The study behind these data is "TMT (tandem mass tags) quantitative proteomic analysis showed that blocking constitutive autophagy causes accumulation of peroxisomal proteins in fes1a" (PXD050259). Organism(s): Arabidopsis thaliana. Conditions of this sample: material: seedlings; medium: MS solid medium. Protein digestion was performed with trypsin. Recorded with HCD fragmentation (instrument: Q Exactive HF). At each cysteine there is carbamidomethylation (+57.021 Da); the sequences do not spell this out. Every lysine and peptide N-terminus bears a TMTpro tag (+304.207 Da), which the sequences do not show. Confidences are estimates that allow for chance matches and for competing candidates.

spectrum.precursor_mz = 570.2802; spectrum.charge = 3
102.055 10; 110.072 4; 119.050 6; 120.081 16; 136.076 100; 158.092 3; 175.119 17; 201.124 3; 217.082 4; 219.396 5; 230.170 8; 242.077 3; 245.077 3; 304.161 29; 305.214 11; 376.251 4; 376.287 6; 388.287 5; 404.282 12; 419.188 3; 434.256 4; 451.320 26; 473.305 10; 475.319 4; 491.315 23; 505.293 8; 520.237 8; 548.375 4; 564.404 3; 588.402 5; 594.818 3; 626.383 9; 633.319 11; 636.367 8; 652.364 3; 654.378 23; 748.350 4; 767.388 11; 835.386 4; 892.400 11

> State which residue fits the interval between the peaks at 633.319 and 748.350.
A gap of 115.031 fits aspartate (D), residue mass 115.027.

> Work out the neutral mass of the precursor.
Multiplying (m/z − 1.00728) by 3 gives a neutral mass of 1707.819 Da.

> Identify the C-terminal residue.
R, arginine.

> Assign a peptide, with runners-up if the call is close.
VSYYGSDLTDER, 90%

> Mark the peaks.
[(102.055, "imm. E"), (136.076, "imm. Y"), (158.092, "y(1)-NH3+"), (175.119, "y(1)+"), (217.082, "internal TD"), (245.077, "internal DE"), (304.161, "y(2)+"), (305.214, "whole tag"), (376.287, "a(1)+"), (404.282, "b(1)+"), (419.188, "y(3)+"), (473.305, "b(2)-H2O+"), (491.315, "b(2)+"), (520.237, "y(4)+"), (626.383, "a(3)+"), (633.319, "y(5)+"), (636.367, "b(3)-H2O+"), (654.378, "b(3)+"), (748.350, "y(6)+"), (835.386, "y(7)+"), (892.400, "y(8)+")]

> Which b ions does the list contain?
b1, b2 and b3.

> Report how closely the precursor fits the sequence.
By calculation the m/z is 570.2832, which means an error of -5.2 ppm.

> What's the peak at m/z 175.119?
At m/z 175.119 the ion is y(1)+, which denotes the last residue (R), charge 1+.